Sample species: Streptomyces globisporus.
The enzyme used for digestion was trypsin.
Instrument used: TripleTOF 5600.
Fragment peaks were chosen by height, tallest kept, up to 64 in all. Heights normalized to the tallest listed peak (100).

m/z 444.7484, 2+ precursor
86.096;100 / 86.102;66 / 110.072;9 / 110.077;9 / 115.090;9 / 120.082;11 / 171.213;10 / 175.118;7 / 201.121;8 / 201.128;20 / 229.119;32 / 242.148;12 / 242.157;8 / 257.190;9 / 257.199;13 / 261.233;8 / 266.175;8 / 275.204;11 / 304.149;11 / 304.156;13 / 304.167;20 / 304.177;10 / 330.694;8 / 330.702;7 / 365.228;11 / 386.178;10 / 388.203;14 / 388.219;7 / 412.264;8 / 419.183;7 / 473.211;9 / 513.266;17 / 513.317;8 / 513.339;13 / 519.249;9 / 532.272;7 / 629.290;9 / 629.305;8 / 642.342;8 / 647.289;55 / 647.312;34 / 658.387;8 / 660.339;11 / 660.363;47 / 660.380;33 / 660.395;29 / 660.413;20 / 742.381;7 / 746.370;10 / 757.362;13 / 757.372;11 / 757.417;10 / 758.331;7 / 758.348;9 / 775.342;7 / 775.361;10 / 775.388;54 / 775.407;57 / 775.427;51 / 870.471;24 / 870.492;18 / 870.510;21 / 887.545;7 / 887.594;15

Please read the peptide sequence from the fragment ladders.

Precursor: m/z 444.7484; charge: 2+; neutral mass: 887.482 Da.

In the y series, reading runs from the C-terminus and begins at water plus a proton (19.018):
y2 275.204: +256.186 = perhaps K + K
y3 412.264: +137.060 = H
y4 513.317: +101.053 = T
y5 660.380: +147.063 = F
y6 775.407: +115.027 = D
From the end of the y ladder to the whole peptide (MH+): 113.08 = L/I

b fragments, read from the N-terminus, starting with one proton (1.007):
b2 229.119: +228.112 = a gap that may be D + L/I, or E + V, or M + P (this step gives no order)
b ion 742.381: +513.262 = unidentified residues
How far from the last b ion to MH+ minus water? 128.10 = K

From b 742.381, y 275.204 and the neutral mass: 128.09 = K

The matching peptide is IDFTHKK; 887.487 Da is its calculated mass. The masses do not tell L from I, so that choice is not read from the ladders.

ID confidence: 99%
Assigned peaks:
y2	275.20
y3	412.26
y4	513.32
y5	660.38
y5 2+	330.69
y6	775.41
y6 2+	388.20
b2	229.12
b6	742.38
a2	201.12
internal FTH	386.18
imm. L/I	86.10
imm. H	110.07
imm. F	120.08